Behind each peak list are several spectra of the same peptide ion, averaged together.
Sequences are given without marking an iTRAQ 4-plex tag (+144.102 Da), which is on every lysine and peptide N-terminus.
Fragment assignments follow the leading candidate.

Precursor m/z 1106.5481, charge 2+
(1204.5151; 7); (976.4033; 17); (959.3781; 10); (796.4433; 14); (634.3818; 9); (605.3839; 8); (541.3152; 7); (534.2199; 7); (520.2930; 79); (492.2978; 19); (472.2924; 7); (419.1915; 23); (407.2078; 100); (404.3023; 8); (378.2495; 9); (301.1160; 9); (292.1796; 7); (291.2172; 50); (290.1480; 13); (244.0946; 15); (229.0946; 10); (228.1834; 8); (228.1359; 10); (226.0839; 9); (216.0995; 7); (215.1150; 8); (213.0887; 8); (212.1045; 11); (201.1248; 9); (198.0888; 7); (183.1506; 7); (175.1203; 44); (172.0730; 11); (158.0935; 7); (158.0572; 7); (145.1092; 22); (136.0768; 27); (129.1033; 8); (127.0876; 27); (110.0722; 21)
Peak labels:
- y1 +R, 175.1203
- y2 +D, 290.1480
- y3 +E, 419.1915
- y4 +D, 534.2199
- y8, 976.4033
- y10 +ID, 1204.5151
- b1 +F, 292.1796
- b2 +D, 407.2078
- b3 +L, 520.2930
- b5 +IY, 796.4433
- y1-NH3, 158.0935
- y8-NH3, 959.3781
- a3, 492.2978
- DQ-CO internal, 216.0995
- DQ internal, 244.0946
- Y immonium, 136.0768
- intact tag, 145.1092
Call: FDLIYLVIDQANEDEDR
Certainty: 99%
Calculated mass: 2211.0817 Da; Backbone bonds with an ion: 10 of 16

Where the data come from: Origin (species): Plasmodium falciparum. MS/MS fragmentation: HCD.